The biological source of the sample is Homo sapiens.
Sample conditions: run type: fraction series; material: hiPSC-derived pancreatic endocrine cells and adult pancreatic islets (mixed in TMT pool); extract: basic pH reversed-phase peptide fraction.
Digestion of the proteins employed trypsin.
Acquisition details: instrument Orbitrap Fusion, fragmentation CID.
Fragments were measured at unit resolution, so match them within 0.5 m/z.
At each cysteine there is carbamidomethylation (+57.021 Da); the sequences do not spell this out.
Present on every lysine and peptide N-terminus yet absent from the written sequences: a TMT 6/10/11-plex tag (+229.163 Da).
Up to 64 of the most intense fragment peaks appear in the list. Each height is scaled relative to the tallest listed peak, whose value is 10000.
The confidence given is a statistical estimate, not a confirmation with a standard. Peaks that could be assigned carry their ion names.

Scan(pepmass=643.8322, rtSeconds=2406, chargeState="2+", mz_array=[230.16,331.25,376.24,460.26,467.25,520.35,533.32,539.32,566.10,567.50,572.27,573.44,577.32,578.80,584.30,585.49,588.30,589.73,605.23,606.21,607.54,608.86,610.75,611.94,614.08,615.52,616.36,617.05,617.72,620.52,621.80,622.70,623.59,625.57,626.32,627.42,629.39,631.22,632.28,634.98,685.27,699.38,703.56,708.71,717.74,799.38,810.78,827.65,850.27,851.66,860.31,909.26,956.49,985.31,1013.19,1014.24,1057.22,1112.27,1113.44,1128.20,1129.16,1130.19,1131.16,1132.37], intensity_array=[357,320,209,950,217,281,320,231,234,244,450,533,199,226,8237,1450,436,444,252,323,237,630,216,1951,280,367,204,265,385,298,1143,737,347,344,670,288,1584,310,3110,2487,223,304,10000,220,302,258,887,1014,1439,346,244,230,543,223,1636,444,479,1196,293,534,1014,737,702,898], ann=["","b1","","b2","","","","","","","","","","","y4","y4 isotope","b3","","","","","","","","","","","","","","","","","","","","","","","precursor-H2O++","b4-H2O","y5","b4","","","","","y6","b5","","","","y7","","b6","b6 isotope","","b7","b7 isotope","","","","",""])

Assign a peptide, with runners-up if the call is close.
TEQDFYVR
Match confidence: almost certain
Competing matches: -

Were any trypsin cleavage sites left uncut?
None were missed.

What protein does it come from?
Transcription factor COE1 (EBF1, Q9UH73), residues 122 to 129.

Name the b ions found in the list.
b1, b2, b3, b4, b5, b6 and b7.